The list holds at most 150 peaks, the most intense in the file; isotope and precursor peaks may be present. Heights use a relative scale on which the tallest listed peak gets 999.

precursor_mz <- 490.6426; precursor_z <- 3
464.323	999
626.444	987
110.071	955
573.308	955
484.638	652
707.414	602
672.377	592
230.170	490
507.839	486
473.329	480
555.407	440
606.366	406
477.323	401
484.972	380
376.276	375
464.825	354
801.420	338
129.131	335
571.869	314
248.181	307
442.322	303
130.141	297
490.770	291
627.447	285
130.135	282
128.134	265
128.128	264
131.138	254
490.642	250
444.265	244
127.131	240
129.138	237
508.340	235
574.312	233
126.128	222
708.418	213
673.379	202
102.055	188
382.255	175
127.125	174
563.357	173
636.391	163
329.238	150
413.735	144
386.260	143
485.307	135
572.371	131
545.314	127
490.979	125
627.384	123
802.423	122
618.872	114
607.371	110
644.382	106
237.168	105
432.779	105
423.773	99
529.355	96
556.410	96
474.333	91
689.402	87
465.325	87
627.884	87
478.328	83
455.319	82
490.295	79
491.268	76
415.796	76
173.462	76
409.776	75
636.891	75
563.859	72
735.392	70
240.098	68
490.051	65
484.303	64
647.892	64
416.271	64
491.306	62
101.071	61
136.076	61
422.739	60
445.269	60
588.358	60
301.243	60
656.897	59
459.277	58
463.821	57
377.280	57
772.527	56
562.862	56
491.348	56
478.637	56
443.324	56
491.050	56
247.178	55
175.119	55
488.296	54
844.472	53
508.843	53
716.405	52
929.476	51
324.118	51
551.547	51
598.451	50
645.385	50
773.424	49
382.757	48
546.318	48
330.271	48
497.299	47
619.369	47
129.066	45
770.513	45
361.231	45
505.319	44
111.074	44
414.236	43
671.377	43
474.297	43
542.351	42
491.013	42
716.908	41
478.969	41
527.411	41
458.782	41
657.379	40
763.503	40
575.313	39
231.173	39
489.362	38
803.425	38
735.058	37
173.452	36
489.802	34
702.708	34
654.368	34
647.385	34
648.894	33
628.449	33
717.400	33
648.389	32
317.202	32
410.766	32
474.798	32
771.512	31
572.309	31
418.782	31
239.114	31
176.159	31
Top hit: (tmt)-VIIAHTETK(tmt)
Certainty: high, 99%
Modifications: a TMT 6/10/11-plex tag on the N-terminus and a TMT 6/10/11-plex tag on K9; Formula: C61[13C]8H118N14[15N]2O18; Theoretical neutral mass: 1468.9019 Da; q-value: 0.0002; Precursor neutral mass: 1468.906 Da; Residues the ladder does not order: none
Assignments: 626.444: b4; 110.071: imm. H; 484.638: p-H2O+++; 707.414: y4; 230.170: tag ion; 555.407: b3; 606.366: y3; 477.323: y2; 484.972: p-H2O+++ M+1; 376.276: y1; 129.131: tag reporter; 442.322: b2; 130.141: tag reporter; 627.447: b4 M+1; 130.135: tag reporter; 128.134: tag reporter; 128.128: tag reporter; 131.138: tag reporter; 490.642: p+++; 127.131: tag reporter; 129.138: tag reporter; 126.128: tag reporter; 708.418: y4 M+1; 102.055: imm. E; 382.255: b5++; 127.125: tag reporter; 329.238: b1; 413.735: y5-H2O++; 485.307: p-H2O+++ M+2; 490.979: p+++ M+1; 607.371: y3 M+1; 432.779: b6++; 423.773: b6-H2O++; 556.410: b3 M+1; 689.402: y4-H2O; 478.328: y2 M+1; 422.739: y5++; 588.358: y3-H2O; 301.243: a1; 377.280: y1 M+1; 443.324: b2 M+1; 488.296: b7-H2O++; 844.472: y5; 598.451: a4; 382.757: b5++ M+1; 497.299: b7++; 111.074: imm. H M+1; 414.236: y5-H2O++ M+1; 527.411: a3; 763.503: b5; 231.173: tag ion M+1; 628.449: b4 M+2; 239.114: internal HT

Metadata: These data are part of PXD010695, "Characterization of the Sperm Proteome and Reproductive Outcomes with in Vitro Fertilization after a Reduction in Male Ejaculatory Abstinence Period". Organism(s): Homo sapiens. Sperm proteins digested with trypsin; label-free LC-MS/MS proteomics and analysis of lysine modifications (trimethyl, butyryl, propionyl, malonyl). Experimental condition: material: sperm from semen; clinical group: normal. The sample was digested using trypsin. Acquired on Orbitrap Fusion with HCD.